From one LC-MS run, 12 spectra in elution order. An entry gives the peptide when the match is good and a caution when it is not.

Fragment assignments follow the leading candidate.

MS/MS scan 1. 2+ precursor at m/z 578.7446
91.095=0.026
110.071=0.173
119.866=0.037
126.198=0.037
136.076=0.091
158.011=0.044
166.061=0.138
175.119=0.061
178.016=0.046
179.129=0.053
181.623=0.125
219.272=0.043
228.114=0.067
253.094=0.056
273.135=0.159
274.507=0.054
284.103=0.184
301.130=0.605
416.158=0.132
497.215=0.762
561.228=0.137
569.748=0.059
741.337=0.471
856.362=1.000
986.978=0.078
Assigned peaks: 110.07 [immonium H], 136.08 [immonium Y], 175.12 [y1], 253.09 [internal HD], 273.14 [a2], 301.13 [b2], 416.16 [b3], 497.22 [y9(2+)], 741.34 [y7], 856.36 [y8]
Candidate sequences:
1. YHDGSSFMGR	0.85
Cleavages seen: 4 of 9 | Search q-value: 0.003

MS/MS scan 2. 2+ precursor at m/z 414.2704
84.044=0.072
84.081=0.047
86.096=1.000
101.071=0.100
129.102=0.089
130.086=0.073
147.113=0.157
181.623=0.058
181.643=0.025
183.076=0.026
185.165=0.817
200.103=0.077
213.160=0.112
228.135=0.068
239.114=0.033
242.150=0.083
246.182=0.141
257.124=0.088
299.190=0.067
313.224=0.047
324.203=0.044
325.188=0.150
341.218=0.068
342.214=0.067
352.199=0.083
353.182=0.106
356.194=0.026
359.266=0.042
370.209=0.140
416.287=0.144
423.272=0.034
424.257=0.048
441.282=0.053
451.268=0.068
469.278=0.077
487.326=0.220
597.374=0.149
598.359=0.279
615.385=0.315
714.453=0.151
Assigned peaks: 84.04 [immonium Q-17], 84.08 [immonium K-17], 86.10 [immonium L/I], 101.07 [immonium Q], 129.10 [y1-18], 130.09 [y1-17], 147.11 [y1], 185.17 [a2], 200.10 [internal QA], 213.16 [b2], 228.14 [internal VQ], 242.15 [internal AGL], 246.18 [y2], 257.12 [internal QAG], 313.22 [a3], 341.22 [b3], 356.19 [internal VQAG], 359.27 [y3], 370.21 [internal QAGL], 416.29 [y4], 441.28 [a5], 451.27 [b5-18], 469.28 [b5], 487.33 [y5], 598.36 [y6-17], 615.39 [y6], 714.45 [y7]
Candidate sequences:
1. LVQAGLVK	0.65
2. IVQLQVK	0.25
3. VIQQIVK	0.05

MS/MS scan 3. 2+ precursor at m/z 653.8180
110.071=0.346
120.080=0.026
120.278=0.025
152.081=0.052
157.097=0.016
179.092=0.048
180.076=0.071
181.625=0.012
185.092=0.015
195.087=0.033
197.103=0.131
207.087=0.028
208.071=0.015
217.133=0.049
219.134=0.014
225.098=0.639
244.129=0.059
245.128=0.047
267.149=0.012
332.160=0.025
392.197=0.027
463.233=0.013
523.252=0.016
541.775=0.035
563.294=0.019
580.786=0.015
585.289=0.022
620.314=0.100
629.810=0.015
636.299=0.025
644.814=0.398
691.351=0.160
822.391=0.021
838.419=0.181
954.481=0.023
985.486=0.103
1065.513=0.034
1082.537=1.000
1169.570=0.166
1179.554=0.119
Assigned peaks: 110.07 [immonium H], 120.08 [immonium F], 157.10 [internal SP-28], 185.09 [internal SP], 197.10 [a2], 207.09 [b2-18], 217.13 [internal PF-28], 225.10 [b2], 244.13 [y2], 245.13 [internal PF], 332.16 [internal SPF], 392.20 [internal PFF], 463.23 [internal PFFA], 523.25 [b9-18(2+)], 541.78 [y9(2+)], 563.29 [y4], 580.79 [b10(2+)], 585.29 [y10(2+)], 620.31 [y5], 644.81 [parent-18(2+)], 691.35 [y6], 838.42 [y7], 985.49 [y8], 1065.51 [y9-17], 1082.54 [y9], 1169.57 [y10]
Candidate sequences:
1. HSPFFAGYRPQ	0.99
Cleavages seen: 9 of 10 | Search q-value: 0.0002

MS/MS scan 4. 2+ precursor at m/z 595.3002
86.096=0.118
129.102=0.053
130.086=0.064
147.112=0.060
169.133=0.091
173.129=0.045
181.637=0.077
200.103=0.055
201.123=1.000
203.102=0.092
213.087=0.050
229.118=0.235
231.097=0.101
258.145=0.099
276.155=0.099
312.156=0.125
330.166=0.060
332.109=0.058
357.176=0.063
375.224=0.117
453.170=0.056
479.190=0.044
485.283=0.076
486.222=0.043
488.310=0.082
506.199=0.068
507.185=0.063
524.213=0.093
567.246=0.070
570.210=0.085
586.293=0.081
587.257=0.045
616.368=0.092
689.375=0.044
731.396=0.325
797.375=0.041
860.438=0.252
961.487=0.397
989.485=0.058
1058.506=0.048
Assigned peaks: 86.10 [immonium L/I], 129.10 [y1-18], 130.09 [y1-17], 147.11 [y1], 201.12 [a2], 203.10 [internal TE-28], 213.09 [internal TE-18], 229.12 [b2], 231.10 [internal TE], 258.15 [y2-18], 276.16 [y2], 312.16 [b3-18], 330.17 [b3], 357.18 [internal DQL], 375.22 [y3], 486.22 [internal EDQL], 488.31 [y4], 586.29 [parent-18(2+)], 616.37 [y5], 731.40 [y6], 797.38 [b7-18], 860.44 [y7], 961.49 [y8]
Candidate sequences:
1. DLTEDQLVEK	0.99
Cleavages seen: 8 of 9 | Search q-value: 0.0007

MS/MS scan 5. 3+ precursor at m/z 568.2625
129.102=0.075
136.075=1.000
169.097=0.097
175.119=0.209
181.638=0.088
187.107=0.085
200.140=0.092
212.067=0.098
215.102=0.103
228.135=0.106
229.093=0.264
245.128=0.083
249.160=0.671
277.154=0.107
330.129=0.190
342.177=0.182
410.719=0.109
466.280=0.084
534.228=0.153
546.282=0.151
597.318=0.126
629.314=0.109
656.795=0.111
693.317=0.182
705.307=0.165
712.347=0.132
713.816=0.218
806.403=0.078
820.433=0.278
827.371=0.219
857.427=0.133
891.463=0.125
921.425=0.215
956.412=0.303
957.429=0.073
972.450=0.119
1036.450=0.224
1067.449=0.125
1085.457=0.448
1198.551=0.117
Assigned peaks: 136.08 [immonium Y], 175.12 [y1], 200.14 [internal LN-28], 228.14 [internal LN], 229.09 [internal NN], 249.16 [a2], 277.15 [b2], 342.18 [internal LNN], 466.28 [y3], 534.23 [y8-18(2+)], 597.32 [y4], 656.80 [y10(2+)], 705.31 [y11-17(2+)], 712.35 [y5], 713.82 [y11(2+)], 827.37 [y6], 956.41 [y7], 1067.45 [y8-18], 1085.46 [y8], 1198.55 [y9]
Candidate sequences:
1. YLNNLEEDDMYKR	0.99
Cleavages seen: 10 of 12 | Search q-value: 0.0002

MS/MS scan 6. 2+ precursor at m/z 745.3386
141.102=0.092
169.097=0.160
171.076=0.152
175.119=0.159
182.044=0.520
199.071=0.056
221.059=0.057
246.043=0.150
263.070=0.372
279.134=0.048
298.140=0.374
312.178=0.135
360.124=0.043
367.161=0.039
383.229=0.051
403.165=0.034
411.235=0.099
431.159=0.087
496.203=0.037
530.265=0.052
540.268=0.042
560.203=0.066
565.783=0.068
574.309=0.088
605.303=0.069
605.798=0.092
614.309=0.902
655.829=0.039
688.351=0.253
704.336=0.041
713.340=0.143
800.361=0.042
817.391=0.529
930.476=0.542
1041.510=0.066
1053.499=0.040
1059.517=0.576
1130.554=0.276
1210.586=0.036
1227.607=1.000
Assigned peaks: 141.10 [internal PA-28], 169.10 [internal PA], 175.12 [y1], 199.07 [b2-64], 263.07 [b2], 298.14 [internal PAE], 312.18 [y2], 360.12 [b3], 367.16 [b4-64], 403.17 [a4], 431.16 [b4], 496.20 [b5-64], 530.27 [y8(2+)], 540.27 [internal PAEIE], 560.20 [b5], 565.78 [y9(2+)], 574.31 [y4], 605.30 [y10-18(2+)], 605.80 [y10-17(2+)], 614.31 [y10(2+)], 688.35 [y5], 713.34 [parent-64(2+)], 800.36 [y6-17], 817.39 [y6], 930.48 [y7], 1041.51 [y8-18], 1059.52 [y8], 1130.55 [y9], 1210.59 [y10-17], 1227.61 [y10]
Candidate sequences:
1. DM[Oxidation]PAEIENYVHR	0.99
Cleavages seen: 9 of 11 | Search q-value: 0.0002

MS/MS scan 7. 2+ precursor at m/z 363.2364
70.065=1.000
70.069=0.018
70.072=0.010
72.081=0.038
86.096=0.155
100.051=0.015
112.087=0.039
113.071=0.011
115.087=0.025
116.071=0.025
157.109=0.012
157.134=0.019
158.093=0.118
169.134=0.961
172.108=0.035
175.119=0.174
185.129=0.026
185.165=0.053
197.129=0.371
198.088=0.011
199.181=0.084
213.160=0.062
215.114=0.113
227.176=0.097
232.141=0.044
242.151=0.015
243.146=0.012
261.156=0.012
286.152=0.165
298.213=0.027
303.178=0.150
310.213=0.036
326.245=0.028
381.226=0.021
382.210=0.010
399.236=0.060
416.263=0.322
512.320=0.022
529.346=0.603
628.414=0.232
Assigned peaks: 70.07 [immonium P], 72.08 [immonium V], 86.10 [immonium L/I], 112.09 [immonium R-17], 157.11 [y1-18], 157.13 [internal LA-28], 158.09 [y1-17], 169.13 [a2], 175.12 [y1], 185.13 [internal LA], 185.17 [internal VI-28], 197.13 [b2], 199.18 [internal IL-28], 213.16 [internal VI], 215.11 [y2-17], 227.18 [internal IL], 232.14 [y2], 242.15 [internal LAG], 286.15 [y3-17], 298.21 [internal ILA], 303.18 [y3], 310.21 [b3], 326.25 [internal VIL], 399.24 [y4-17], 416.26 [y4], 512.32 [y5-17], 529.35 [y5], 628.41 [y6]
Candidate sequences:
1. PVILAGR	0.99
Cleavages seen: 6 of 6 | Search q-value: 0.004 | Species: Arabidopsis thaliana

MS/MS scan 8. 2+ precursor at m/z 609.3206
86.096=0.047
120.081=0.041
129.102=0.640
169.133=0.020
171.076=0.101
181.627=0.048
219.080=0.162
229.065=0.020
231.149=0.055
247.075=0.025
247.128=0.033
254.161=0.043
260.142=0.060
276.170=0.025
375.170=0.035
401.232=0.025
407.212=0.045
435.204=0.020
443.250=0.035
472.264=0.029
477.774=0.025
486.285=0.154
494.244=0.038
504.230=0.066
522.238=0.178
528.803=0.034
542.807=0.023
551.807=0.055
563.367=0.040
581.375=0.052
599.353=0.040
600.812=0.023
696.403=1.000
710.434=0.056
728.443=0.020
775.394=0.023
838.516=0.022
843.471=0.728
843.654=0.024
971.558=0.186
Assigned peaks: 86.10 [immonium L/I], 120.08 [immonium F], 219.08 [a2], 229.07 [b2-18], 247.08 [b2], 247.13 [y2], 254.16 [internal PR], 260.14 [internal MK], 276.17 [internal KF], 375.17 [b3], 401.23 [internal FPR], 407.21 [internal MKF], 443.25 [y4], 477.77 [y8-17(2+)], 486.29 [y8(2+)], 494.24 [a4], 504.23 [b4-18], 522.24 [b4], 542.81 [b9(2+)], 551.81 [y9(2+)], 563.37 [internal PRPVL], 599.35 [y5], 600.81 [parent-17(2+)], 696.40 [y6], 775.39 [b6], 843.47 [y7], 971.56 [y8]
Candidate sequences:
1. DMKFPRPVLD	0.99
Cleavages seen: 8 of 9 | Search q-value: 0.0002 | Species: Arabidopsis thaliana

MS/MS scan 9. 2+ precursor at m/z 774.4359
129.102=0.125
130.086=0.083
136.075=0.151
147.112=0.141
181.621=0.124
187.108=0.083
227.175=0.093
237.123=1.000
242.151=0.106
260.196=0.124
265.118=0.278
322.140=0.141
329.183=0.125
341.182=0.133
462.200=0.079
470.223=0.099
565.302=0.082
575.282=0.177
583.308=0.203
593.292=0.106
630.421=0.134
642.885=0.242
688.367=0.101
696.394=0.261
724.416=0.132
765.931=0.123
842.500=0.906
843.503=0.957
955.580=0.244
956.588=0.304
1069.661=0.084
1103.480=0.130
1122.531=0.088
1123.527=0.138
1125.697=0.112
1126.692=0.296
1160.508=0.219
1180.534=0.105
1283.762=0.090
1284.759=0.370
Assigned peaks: 129.10 [y1-18], 130.09 [y1-17], 136.08 [immonium Y], 147.11 [y1], 227.18 [internal LI], 237.12 [a2], 260.20 [y2], 265.12 [b2], 322.14 [b3], 329.18 [internal GTGL], 341.18 [internal PDK], 462.20 [b5-18], 470.22 [internal PDKE], 565.30 [a6], 575.28 [b6-18], 583.31 [internal PDKEI], 593.29 [b6], 630.42 [y5], 688.37 [b7-18], 696.39 [internal PDKEIL], 765.93 [parent-17(2+)], 842.50 [y7], 843.50 [y7+i], 955.58 [y8], 1125.70 [y10], 1283.76 [y12]
Candidate sequences:
1. TYGTGLIPDKEILK	0.99
Cleavages seen: 8 of 13 | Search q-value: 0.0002

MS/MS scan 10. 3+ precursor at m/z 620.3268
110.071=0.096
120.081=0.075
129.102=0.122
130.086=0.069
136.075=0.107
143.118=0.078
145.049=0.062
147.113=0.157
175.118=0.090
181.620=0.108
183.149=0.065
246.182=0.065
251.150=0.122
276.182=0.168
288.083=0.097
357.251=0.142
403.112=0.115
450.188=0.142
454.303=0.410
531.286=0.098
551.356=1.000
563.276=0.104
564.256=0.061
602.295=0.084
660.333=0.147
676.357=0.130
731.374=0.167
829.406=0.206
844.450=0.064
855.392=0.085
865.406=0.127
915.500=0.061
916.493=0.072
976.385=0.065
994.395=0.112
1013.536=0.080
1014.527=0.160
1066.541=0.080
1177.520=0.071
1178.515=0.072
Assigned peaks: 175.12 [y1], 531.29 [y5], 660.33 [y6], 731.37 [y7], 829.41 [b7], 844.45 [y8], 915.50 [y9], 1013.54 [b9]
Candidate sequences:
1. TRAELEEIALAEADVAR at M+2	0.90
Cleavages seen: 7 of 16

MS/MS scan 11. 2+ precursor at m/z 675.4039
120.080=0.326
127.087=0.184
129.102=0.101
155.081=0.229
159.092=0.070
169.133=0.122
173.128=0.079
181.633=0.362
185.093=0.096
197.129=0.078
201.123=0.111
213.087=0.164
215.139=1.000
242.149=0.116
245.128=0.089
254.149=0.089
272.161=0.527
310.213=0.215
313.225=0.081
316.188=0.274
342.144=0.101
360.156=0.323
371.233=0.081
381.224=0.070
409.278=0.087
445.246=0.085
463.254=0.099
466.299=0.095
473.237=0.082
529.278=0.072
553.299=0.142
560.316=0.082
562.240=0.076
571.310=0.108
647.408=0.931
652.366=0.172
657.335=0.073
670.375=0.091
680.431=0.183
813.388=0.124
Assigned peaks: 197.13 [y2-18], 215.14 [y2], 242.15 [b3], 254.15 [y3-18], 272.16 [y3], 310.21 [internal PVL], 371.23 [y4], 409.28 [internal VPVL], 466.30 [internal PVLVG], 553.30 [b6-18], 571.31 [b6], 652.37 [b7-18], 670.38 [b7], 680.43 [y7]
Candidate sequences:
1. ALGVETVPVLVGPV	0.90
Cleavages seen: 6 of 13 | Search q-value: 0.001

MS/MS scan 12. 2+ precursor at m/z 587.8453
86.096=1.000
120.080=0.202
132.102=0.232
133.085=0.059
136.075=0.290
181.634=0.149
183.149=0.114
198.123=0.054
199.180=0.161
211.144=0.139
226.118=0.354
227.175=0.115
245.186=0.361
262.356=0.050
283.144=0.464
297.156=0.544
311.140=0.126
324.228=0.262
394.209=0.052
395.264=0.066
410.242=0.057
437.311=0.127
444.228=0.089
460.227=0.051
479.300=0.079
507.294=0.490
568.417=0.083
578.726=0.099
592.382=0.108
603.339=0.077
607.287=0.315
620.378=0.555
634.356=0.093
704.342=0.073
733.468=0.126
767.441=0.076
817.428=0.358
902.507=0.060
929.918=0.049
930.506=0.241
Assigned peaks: 86.10 [immonium L/I], 120.08 [immonium F], 132.10 [y1], 136.08 [immonium Y], 183.15 [internal PI-28], 198.12 [internal PQ-28], 211.14 [internal PI], 226.12 [internal PQ], 227.18 [y2-18], 245.19 [y2], 283.14 [a2], 297.16 [internal PQA], 311.14 [b2], 324.23 [internal PIL], 394.21 [internal PQAP], 395.26 [internal APIL], 410.24 [internal QAPI], 437.31 [internal PILL], 507.29 [internal PQAPI], 568.42 [y5], 607.29 [b5], 620.38 [internal PQAPIL], 704.34 [b6], 817.43 [b7], 930.51 [b8]
Candidate sequences:
1. YFPQAPILLL	0.99
Cleavages seen: 6 of 9 | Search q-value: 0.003

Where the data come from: In terms of species, the sample is from Arabidopsis thaliana. The sample: genotype: DCS2 overexpression (YFP tag); treatment: immunoprecipitation bait DCS2 (YFP tag). Digest: trypsin. The instrument was Orbitrap Fusion, and the fragmentation method was HCD.